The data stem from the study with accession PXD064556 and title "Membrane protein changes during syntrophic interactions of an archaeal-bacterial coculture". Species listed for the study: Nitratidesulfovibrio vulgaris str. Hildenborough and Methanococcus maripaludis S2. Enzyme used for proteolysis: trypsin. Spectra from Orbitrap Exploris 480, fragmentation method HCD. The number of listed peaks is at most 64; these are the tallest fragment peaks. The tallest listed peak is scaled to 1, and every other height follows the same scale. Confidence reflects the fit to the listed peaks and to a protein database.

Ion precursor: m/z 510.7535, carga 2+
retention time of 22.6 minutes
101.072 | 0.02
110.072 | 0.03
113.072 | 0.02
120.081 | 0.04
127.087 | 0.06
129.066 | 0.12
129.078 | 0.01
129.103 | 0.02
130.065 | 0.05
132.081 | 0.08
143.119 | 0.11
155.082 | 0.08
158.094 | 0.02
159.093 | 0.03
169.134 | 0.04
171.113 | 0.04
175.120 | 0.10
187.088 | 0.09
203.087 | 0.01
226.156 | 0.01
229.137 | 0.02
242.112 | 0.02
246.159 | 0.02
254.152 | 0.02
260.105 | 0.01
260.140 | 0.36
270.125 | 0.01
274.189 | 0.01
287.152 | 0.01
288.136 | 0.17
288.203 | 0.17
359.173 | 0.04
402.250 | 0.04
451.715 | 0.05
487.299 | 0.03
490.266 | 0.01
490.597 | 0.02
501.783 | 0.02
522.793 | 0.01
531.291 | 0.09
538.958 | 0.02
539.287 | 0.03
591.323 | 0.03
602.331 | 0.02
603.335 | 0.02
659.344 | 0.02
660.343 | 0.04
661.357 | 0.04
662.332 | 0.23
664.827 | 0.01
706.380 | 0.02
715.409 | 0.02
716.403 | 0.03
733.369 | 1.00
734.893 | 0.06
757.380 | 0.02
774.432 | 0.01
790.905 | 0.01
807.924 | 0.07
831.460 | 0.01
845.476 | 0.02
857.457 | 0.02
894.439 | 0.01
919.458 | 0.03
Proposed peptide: TWAMEQVR, probability 99%
Theoretical neutral mass: 1019.4859 Da; Precursor error: +6.5 ppm; Explained intensity: 57%; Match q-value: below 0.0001; From protein: 5-methylthioadenosine/S-adenosylhomocysteine deaminase (mtaD, Q72B14); Residues: 432-439; Taxon: Nitratidesulfovibrio vulgaris; Order not fixed by the main ion series: none
What each peak is: 101.072 [imm(Q)] | 158.094 [y1-NH3] | 159.093 [imm(W)] | 175.120 [y1] | 203.087 [internal-AM] | 260.140 [a2] | 270.125 [b2-H2O] | 274.189 [y2] | 288.136 [b2] | 359.173 [b3] | 402.250 [y3] | 451.715 [y7-NH3²⁺] | 531.291 [y4] | 662.332 [y5] | 733.369 [y6] | 919.458 [y7]